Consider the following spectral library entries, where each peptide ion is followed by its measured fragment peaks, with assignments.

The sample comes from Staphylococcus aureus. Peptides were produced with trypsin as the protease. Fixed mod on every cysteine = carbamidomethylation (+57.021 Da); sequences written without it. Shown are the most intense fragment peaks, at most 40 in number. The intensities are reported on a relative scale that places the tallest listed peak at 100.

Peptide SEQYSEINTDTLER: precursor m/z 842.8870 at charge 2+
432.008 <100>
434.004 <97>
1177.570 <83> <y10>
848.411 <57> <y7>
1340.637 <55> <y11>
345.141 <48> <b3>
961.489 <43> <y8>
627.278 <33>
217.083 <32> <b2>
1090.534 <29> <y9>
136.062 <28>
212.103 <25>
189.087 <21> <a2>
725.846 <20> <y12-18^2+>
375.166 <20>
734.374 <19> <y6>
216.088 <19>
518.294 <19> <y4>
264.135 <14> <QY-28 internal>
152.057 <14>
410.167 <12>
462.200 <12>
591.244 <11>
573.233 <11>
508.200 <11> <b4>
660.265 <10>
210.025 <10>
175.120 <10> <y1>
199.071 <8> <b2-18>
831.385 <8> <y7-17>
258.109 <8> <EQ internal>
1451.674 <7> <y12-17>
633.323 <7> <y5>
347.171 <6>
445.178 <6>
292.130 <6> <QY internal>
129.102 <6>
1221.624 <6>
304.162 <6> <y2>
1117.578 <6>
Confidence: 99%

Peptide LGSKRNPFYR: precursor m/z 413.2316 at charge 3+
562.802 <100> <y9^2+>
86.097 <50> <immonium L/I>
534.291 <20> <y8^2+>
554.290 <18> <y9-17^2+>
375.537 <9> <y9^3+>
175.119 <7> <y1>
553.796 <7> <y9-18^2+>
582.304 <6> <y4>
129.102 <4>
171.113 <4> <b2>
338.182 <4> <y2>
490.776 <4> <y7^2+>
525.779 <3> <y8-17^2+>
143.118 <3> <a2>
291.656 <3> <y4^2+>
485.253 <3> <y3>
696.350 <3> <y5>
136.075 <3> <immonium Y>
426.726 <3> <y6^2+>
356.529 <2> <y8^3+>
545.279 <2>
543.297 <2>
407.230 <2> <precursor-18^3+>
203.978 <2>
407.557 <2> <precursor-17^3+>
656.384 <2> <b6>
835.415 <1> <y6-17>
532.785 <1>
950.471 <1>
429.255 <1> <GSKR internal>
321.154 <1> <y2-17>
922.484 <1>
530.279 <1>
367.081 <1>
259.057 <1>
482.261 <1> <y7-17^2+>
697.341 <1>
Confidence: 99%

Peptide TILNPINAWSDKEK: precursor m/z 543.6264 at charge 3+
187.144 <100> <a2>
594.307 <40> <y10^2+>
977.469 <29> <y8>
215.139 <22> <b2>
183.149 <16> <PI-28 internal>
228.134 <15> <LN internal>
1187.606 <15> <y10>
325.187 <13> <LNP internal>
792.388 <11> <y6>
606.310 <9> <y5>
651.328 <9> <y11^2+>
863.427 <9> <y7>
129.102 <8> <y1-18>
159.092 <7> <immonium W>
183.113 <6>
211.144 <6> <PI internal>
1090.557 <5> <y9>
142.123 <5>
143.118 <4>
707.868 <4> <y12^2+>
211.108 <4>
960.440 <4> <y8-17>
404.250 <4> <y3>
396.225 <4> <PINA internal>
642.817 <4> <y11-17^2+>
585.795 <4> <y10-17^2+>
147.113 <4> <y1>
442.263 <3> <b4>
200.140 <3> <LN-28 internal>
489.241 <3> <y8^2+>
519.279 <3> <y4>
410.278 <3>
120.081 <2>
328.223 <2> <b3>
308.160 <2>
130.086 <2> <y1-17>
784.366 <2>
136.076 <2>
258.145 <2> <y2-18>
169.133 <2>
Confidence: 99%